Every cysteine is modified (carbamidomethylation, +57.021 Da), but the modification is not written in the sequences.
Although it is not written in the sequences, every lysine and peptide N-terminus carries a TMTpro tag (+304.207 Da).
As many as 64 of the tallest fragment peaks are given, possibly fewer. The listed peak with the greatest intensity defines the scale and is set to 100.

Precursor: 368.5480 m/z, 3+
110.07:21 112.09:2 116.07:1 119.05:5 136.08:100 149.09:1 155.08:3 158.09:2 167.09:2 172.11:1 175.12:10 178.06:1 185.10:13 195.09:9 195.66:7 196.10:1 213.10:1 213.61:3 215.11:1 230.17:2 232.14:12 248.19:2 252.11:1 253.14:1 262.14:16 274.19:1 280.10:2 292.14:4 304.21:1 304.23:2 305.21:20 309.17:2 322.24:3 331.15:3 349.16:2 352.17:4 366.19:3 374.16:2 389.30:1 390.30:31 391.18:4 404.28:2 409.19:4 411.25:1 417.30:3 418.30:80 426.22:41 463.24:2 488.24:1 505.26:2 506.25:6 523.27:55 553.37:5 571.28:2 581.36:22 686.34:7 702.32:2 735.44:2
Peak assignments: 136.08 = imm(Y) | 418.30 = b1 | 523.27 = y5 | 426.22 = y4 | 390.30 = a1 | 581.36 = b2 | 110.07 = imm(H) | 305.21 = tag ion | 262.14 = y5 2+ | 185.10 = y3 2+ | 232.14 = y2 | 175.12 = y1 | 195.09 = internal GH | 686.34 = y6 | 506.25 = y5-NH3 | 553.37 = a2 | 409.19 = y4-NH3 | 352.17 = y3-NH3 | 292.14 = internal PGH | 213.61 = y4 2+ | 155.08 = internal PG | 158.09 = y1-NH3 | 349.16 = internal PGHG | 167.09 = internal GH-CO | 735.44 = b4 | 112.09 = imm(R-NH3) | 215.11 = y2-NH3 | 252.11 = internal GHG
Leading candidate: IYPGHGR
Est. probability: 99%
Could also be: none found
Theoretical neutral mass: 1102.6208 Da
Share of listed intensity explained: 88%
Protein match: Large ribosomal subunit protein eL24 (Rpl24, Q8BP67)
Location: 13-19
Organism: Mus musculus

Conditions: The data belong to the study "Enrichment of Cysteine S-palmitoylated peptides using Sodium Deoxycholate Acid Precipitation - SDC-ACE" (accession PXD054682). The study's record names Acyrthosiphon pisum and Mus musculus. Conditions of this sample: material: tissue membrane protein fraction (pooled TMT mix of six tissues); tmt channels: kidney, heart, brain, liver, brown adipose tissue, white adipose tissue (2 replicates each), tissue mixture; extract: SDC-ACE enriched de-palmitoylated peptides; method: TMTpro labelling, high pH RP fractionation, Orbitrap Exploris 480, HCD; fraction: high pH fraction 04. Enzyme used for proteolysis: trypsin. Fragmentation = HCD.